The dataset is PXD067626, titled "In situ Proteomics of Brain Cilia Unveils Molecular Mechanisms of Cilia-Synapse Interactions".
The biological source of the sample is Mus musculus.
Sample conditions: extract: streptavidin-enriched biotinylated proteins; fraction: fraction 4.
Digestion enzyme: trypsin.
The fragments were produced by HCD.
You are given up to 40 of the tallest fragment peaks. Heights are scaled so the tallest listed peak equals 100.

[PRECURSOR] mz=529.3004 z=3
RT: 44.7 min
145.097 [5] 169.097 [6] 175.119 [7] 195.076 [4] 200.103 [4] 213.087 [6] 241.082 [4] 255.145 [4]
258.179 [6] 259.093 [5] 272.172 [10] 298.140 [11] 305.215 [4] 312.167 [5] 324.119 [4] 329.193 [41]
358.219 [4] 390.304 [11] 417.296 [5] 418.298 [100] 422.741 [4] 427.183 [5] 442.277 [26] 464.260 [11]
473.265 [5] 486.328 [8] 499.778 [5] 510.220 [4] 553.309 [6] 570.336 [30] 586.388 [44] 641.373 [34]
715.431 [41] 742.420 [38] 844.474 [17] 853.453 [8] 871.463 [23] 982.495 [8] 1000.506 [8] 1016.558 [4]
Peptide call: (tmtpro)-IPAEETAQLGPR [high, 99%]
Chemical formula: C63[13C]7H117N17[15N]2O22
Calculated monoisotopic mass: 1584.8796 Da
Precursor mass error: -0.2 ppm
Observed mass: 1584.879 Da
Order not fixed by the main ion series: P2-A3
Identified fragments:
145.097 [5] [n/a] 169.097 [6] [internal PA] 175.119 [7] [y1] 195.076 [4] [n/a] 200.103 [4] [internal AQ] 213.087 [6] [n/a] 241.082 [4] [internal EE-H2O] 255.145 [4] [y2-NH3]
258.179 [6] [n/a] 259.093 [5] [internal EE] 272.172 [10] [y2] 298.140 [11] [internal PAE] 305.215 [4] [cleaved tag] 312.167 [5] [y3-NH3] 324.119 [4] [n/a] 329.193 [41] [y3]
358.219 [4] [n/a] 390.304 [11] [a1] 417.296 [5] [n/a] 418.298 [100] [b1] 422.741 [4] [n/a] 427.183 [5] [internal PAEE] 442.277 [26] [y4] 464.260 [11] [n/a]
473.265 [5] [n/a] 486.328 [8] [n/a] 499.778 [5] [n/a] 510.220 [4] [n/a] 553.309 [6] [y5-NH3] 570.336 [30] [y5] 586.388 [44] [b3] 641.373 [34] [y6]
715.431 [41] [b4] 742.420 [38] [y7] 844.474 [17] [b5] 853.453 [8] [y8-H2O] 871.463 [23] [y8] 982.495 [8] [y9-H2O] 1000.506 [8] [y9] 1016.558 [4] [b7]